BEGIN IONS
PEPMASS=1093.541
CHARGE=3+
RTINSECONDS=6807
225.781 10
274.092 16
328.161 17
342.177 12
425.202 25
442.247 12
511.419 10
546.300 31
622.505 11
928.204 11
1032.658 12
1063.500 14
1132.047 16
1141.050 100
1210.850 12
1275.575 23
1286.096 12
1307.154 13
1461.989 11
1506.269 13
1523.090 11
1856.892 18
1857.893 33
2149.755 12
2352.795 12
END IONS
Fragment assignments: {"546.300": "y5", "1063.500": "y10", "1275.575": "y12", "1856.892": "y19", "1141.050": "y23++", "328.161": "b3", "1132.047": "y23-H2O++", "342.177": "internal NNL", "425.202": "internal EPPT", "1857.893": "y19 iso1"}
Best hit: VNNLLDSLEPPTEPGLAATAPDSESVDGREGK - uncertain, 60%; or another sequence or form - uncertain, 40%
Neutral mass: 3277.601 Da

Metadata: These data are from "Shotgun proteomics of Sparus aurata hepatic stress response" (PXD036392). The material is from Sparus aurata. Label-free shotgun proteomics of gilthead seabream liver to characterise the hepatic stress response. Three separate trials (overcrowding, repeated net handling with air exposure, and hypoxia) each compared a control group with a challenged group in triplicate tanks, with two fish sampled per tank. Sample conditions: material: liver; trial: overcrowding; time: 54 days. Proteins were subjected to digestion with trypsin. Instrument = Q Exactive.